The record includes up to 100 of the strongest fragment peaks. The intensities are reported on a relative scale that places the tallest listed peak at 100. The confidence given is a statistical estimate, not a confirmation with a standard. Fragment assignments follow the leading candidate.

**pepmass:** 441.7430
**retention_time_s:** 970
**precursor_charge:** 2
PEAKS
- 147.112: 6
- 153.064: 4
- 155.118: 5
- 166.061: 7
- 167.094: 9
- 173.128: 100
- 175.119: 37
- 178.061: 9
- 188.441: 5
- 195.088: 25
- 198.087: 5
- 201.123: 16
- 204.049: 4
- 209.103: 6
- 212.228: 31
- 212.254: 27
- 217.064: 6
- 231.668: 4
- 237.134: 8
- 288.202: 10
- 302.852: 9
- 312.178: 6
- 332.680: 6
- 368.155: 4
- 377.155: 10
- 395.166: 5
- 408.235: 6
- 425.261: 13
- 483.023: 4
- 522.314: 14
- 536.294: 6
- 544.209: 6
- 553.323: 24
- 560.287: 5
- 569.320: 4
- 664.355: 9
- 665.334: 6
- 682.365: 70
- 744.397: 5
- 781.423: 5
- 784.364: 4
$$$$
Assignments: {"175.119": "y1", "288.202": "y2", "425.261": "y3", "553.323": "y4", "682.365": "y5", "781.423": "y6", "201.123": "b2", "408.235": "y3-NH3", "536.294": "y4-NH3", "664.355": "y5-H2O", "665.334": "y5-NH3", "332.680": "y5-H2O²⁺", "173.128": "a2", "377.155": "internal EQH-H2O", "395.166": "internal EQH"}
Match: TVEQHLR (confidence 99%)
Mass error: -0.5 ppm; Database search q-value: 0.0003; Protein match: Zinc finger MYM-type protein 2 (ZMYM2, Q9UBW7); Location: 1231-1237; Organism: Homo sapiens; Measured neutral mass: 881.471 Da

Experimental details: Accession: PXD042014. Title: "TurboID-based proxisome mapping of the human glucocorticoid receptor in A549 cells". This sample is of Homo sapiens origin. Proximity proteomics (TurboID fused to the glucocorticoid receptor) maps the receptor's interactome in A549 lung carcinoma cells after treatment with solvent, the agonist dexamethasone, the antagonist RU486 or the selective modulator dagrocorat. Cells express either a cleavable (T2A) or a non-cleavable (mutated T2A) TurboID-GR construct, with 4 replicates per condition; biotinylated proteins are enriched on streptavidin and analysed label-free. Sample details: strain: A549; material: cells; extract: streptavidin pull-down of biotinylated proteins. Proteins were digested with trypsin. Precursors were fragmented using HCD; instrument: Q Exactive HF.